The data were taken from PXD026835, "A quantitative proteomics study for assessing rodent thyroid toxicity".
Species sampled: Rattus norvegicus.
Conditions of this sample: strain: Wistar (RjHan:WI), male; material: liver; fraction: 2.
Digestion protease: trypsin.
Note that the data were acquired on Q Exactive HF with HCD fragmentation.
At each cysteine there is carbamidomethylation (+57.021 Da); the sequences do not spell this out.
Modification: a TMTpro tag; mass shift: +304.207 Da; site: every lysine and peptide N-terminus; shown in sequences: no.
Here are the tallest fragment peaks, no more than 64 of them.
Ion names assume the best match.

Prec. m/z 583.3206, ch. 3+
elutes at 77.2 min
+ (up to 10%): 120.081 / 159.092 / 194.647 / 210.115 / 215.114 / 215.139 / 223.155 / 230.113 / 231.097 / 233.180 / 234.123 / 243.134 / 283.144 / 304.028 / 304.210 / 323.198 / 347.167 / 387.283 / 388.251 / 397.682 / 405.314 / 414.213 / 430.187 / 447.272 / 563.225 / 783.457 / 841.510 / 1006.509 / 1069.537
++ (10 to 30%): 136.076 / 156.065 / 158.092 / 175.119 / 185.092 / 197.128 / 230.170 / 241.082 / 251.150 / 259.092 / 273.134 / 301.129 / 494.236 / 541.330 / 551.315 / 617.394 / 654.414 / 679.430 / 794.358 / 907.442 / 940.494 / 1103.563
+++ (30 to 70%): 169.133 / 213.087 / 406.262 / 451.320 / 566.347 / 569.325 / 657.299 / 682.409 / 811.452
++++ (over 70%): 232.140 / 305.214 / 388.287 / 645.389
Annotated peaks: 451.320 y_1 | 566.347 y_2 | 679.430 y_3 | 406.262 b_1 | 569.325 b_2 | 682.409 b_3 | 811.452 b_4 | 940.494 b_5 | 1069.537 b_6 | 551.315 b_2-H2O | 541.330 a_2 | 654.414 a_3 | 783.457 a_4 | 136.076 Imm-Y | 305.214 intact tag
Proposed sequence: TYLEEELDK
Assignment confidence: 0.90
Modifications: only the fixed ones
Error: -7.8 ppm
Bond coverage: 8 of 8
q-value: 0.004